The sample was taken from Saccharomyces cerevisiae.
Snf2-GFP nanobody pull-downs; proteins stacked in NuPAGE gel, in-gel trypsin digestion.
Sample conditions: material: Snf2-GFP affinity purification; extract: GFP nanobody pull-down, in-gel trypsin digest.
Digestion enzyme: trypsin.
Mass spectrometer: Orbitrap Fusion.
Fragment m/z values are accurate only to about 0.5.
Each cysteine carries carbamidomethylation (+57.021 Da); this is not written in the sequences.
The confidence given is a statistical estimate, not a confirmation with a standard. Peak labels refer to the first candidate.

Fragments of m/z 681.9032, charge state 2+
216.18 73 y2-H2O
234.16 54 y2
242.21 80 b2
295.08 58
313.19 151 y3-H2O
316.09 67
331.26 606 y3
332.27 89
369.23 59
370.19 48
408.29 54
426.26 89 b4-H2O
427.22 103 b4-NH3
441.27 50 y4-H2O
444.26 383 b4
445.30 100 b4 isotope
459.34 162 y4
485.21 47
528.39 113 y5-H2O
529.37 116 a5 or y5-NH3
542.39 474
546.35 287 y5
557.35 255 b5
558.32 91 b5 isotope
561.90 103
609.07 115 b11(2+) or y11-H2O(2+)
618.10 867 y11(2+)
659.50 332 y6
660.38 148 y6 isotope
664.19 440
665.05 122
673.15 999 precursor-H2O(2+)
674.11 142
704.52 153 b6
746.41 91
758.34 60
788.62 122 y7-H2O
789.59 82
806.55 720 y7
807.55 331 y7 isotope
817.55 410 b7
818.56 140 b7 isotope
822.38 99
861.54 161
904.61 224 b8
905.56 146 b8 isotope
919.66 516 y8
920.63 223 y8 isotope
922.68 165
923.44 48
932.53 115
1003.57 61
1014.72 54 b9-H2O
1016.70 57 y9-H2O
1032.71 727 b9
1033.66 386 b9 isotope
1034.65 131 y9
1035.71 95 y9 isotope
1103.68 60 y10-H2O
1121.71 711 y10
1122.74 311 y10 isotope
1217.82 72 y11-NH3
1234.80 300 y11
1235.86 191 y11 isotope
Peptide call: KLSDIFLSKPSK (confidence 0.99)
Backbone bonds with an ion: 10 of 11 | Protein's organism: Saccharomyces cerevisiae | Observed mass: 1361.792 Da | Residues whose order the peaks leave open: S11-K12